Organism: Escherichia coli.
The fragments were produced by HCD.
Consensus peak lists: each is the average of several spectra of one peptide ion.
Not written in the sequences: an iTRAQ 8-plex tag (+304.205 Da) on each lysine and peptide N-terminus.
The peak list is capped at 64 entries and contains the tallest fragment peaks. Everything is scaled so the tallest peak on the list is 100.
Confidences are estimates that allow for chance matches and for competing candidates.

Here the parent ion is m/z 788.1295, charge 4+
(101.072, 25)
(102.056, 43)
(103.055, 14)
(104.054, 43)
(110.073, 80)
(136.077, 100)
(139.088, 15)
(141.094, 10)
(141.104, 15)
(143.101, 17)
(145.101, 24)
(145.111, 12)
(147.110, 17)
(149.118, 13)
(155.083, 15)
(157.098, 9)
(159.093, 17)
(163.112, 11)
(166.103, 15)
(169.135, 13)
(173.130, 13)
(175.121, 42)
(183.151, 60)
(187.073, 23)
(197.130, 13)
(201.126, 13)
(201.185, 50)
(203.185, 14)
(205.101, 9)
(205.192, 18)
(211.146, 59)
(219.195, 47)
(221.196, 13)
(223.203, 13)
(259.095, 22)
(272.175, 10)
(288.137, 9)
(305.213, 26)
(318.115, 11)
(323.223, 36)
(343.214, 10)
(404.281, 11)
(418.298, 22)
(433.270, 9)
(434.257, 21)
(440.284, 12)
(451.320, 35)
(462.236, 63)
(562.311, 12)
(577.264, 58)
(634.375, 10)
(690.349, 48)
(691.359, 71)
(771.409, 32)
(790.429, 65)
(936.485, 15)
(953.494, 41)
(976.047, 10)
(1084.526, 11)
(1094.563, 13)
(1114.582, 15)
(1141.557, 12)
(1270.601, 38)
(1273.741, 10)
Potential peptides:
1) EQEVYMGEIPLMTDN[+0.9840]GTFVIN[+0.9840]GTER	near certain, 99%
PTMs: deamidation on N15 and deamidation on N21
Chemical formula: C129[13C]7H213N32[15N]O48S2
Calculated mass: 3148.4887 Da
Cleavages seen: 14 of 24
Taxon: Escherichia coli
What each peak is: immonium Y at 136.077; b3+ at 691.359; b4+ at 790.429; y4+ at 462.236; internal IP-CO at 183.151; internal IP at 211.146; y5+ at 577.264; y6+ at 690.349; immonium M at 104.054; immonium E at 102.056; y1+ at 175.121; b5+ at 953.494; b8+ at 1270.601; y7-H2O+ at 771.409; whole tag at 305.213; immonium Q at 101.072; internal GE at 187.073; b1+ at 434.257; y8+ at 936.485; y10+ at 1094.563; b2+ at 562.311; b7+ at 1141.557; internal MGE at 318.115; b6+ at 1084.526